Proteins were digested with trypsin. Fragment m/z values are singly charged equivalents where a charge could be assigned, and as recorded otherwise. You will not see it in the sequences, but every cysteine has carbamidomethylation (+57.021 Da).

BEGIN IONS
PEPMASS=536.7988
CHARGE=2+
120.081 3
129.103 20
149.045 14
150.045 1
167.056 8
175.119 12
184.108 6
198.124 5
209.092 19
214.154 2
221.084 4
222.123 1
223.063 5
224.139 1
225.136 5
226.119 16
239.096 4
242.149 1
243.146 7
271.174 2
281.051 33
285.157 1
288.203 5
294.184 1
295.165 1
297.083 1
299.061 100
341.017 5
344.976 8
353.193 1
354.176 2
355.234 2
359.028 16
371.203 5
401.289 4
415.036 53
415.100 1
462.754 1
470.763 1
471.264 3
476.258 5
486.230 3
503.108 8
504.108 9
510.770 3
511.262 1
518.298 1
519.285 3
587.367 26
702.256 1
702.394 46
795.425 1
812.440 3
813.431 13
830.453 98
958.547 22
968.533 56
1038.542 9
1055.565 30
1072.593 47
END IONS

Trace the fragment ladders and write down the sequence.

The neutral mass of the precursor (m/z 536.7988, 2+) is 1071.583 Da.

We read the y series from the C-terminus, starting from water plus a proton (19.018):
y1 175.119: +156.101 = R
y2 288.203: +113.084 = L/I
y3 401.289: +113.086 = L/I
y4 587.367: +186.078 = W
y5 702.394: +115.027 = D
y6 830.453: +128.059 = Q
y7 958.547: +128.094 = K
Beyond the last y ion, up to the whole peptide (MH+): 114.04 = N

b-ion series, N-terminus onward, starting at 1.007 (a proton):
b2 243.146: +242.139 = perhaps E + L/I, or K + N (order unknown)
b3 371.203: +128.057 = Q
b4 486.230: +115.027 = D

Answer: the peptide is NKQDWLLR, with calculated mass 1071.583 Da. Telling L from I takes more than these masses.

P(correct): 0.99
Annotated peaks: 175.119: y1 | 225.136: b2-H2O | 226.119: b2-NH3 | 243.146: b2 | 271.174: y2-NH3 | 288.203: y2 | 294.184: y4^2+ | 353.193: b3-H2O | 354.176: b3-NH3 | 371.203: b3 | 401.289: y3 | 471.264: y7-NH3^2+ | 486.230: b4 | 587.367: y4 | 702.394: y5 | 812.440: y6-H2O | 813.431: y6-NH3 | 830.453: y6 | 958.547: y7 | 1072.593: precursor